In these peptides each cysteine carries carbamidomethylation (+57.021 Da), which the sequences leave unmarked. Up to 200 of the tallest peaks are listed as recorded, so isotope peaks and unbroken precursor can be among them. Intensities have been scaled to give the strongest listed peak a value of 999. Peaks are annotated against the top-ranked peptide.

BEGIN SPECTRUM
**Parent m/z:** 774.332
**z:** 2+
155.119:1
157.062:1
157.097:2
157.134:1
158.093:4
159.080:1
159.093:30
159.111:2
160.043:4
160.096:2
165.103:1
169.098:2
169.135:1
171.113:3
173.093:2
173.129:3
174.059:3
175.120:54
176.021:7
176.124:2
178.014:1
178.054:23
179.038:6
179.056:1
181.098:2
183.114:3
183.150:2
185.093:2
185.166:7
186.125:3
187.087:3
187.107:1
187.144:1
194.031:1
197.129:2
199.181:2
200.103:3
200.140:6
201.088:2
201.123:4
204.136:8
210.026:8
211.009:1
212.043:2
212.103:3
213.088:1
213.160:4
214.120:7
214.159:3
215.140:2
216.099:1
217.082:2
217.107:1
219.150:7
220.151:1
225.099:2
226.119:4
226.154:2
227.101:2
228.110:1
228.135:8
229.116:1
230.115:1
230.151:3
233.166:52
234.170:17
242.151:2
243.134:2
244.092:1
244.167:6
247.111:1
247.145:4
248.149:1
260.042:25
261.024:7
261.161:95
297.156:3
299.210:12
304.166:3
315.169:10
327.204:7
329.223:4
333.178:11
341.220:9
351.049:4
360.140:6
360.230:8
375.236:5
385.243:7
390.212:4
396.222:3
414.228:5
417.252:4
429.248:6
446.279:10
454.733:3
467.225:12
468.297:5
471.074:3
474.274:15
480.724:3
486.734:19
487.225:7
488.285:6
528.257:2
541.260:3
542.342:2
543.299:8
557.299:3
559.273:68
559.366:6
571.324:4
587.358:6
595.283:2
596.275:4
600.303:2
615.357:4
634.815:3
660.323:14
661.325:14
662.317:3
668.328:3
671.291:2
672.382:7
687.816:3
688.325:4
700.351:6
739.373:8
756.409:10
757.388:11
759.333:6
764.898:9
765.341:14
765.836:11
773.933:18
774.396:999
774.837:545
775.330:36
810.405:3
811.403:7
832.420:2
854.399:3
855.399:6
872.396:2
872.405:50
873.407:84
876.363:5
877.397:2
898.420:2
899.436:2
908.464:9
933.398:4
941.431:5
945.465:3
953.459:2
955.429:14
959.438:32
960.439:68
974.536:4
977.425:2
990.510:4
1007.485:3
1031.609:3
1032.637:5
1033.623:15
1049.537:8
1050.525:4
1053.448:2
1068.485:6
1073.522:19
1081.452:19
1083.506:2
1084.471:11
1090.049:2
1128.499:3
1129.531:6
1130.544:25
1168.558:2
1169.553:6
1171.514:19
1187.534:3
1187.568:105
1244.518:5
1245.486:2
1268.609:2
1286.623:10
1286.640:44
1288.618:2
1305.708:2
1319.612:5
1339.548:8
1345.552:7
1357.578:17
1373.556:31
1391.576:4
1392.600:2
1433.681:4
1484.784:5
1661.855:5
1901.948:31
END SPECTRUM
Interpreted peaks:
175.120 y1
304.166 y2
467.225 y3
596.275 y4
759.333 y5
486.734 y7^2
687.816 y10^2
174.059 b1
360.140 b2
1081.452 b8
1244.518 b9
1373.556 b10
158.093 y1-NH3
898.420 y6-NH3
955.429 y7-NH3
1083.506 y8-H2O
1084.471 y8-NH3
1171.514 y9-NH3
1357.578 y10-NH3
1053.448 a8
1345.552 a10
765.341 precursor-H2O^2
159.093 Imm-W
160.096 Imm-W+i
176.124 y1+i
Sequence: [Acetyl]-MWSEGRYEYER
Conf.: almost certain, 99%
Molecular formula: C68H94N18O22S | Calculated mass: 1546.6511 Da | Share of listed intensity explained: 9% | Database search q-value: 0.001 | From protein: Periphilin-1 (PPHLN1, Q8NEY8) | Protein positions: 1-11 | Observed mass: 1546.649 Da | Order not fixed by the main ion series: S3-E4, G5-R6

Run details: The biological source of the sample is Homo sapiens. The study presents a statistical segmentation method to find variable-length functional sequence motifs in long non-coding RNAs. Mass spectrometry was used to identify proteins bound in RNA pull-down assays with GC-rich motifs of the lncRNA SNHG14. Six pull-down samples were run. The proteins had been digested by trypsin. These spectra were measured on Orbitrap Exploris 480. Fragments with a clear isotope pattern were recalculated as singly charged ions.